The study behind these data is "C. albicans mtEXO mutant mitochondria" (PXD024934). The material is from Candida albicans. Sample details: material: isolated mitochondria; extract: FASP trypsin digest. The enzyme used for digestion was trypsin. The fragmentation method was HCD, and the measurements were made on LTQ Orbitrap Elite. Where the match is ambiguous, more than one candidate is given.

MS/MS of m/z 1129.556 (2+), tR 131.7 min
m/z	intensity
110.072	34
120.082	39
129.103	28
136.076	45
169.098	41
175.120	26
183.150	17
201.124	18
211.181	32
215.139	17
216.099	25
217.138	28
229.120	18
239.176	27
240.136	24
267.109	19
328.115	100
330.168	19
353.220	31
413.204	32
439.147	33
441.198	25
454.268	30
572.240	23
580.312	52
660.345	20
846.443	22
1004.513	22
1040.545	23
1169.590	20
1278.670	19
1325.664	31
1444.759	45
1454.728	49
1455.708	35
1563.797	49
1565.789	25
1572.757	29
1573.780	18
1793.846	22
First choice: LSLHEPYTVEGVEPDDLMLT (confidence 0.90)
Modifications: none
Measured neutral mass: 2257.097 Da
Stretches of unproven order: L1-S2, L3-E5, P6-V9, G11-E13, P14-T20
Identified fragments: b2 = 201.124; b5 = 580.312; b9 = 1040.545; b10 = 1169.590; b13 = 1454.728; y2-H2O = 215.139; int(PDD) = 328.115; int(TVE) = 330.168; int(VEPD) = 441.198; int(PDDLM) = 572.240; immonium H = 110.072; immonium Y = 136.076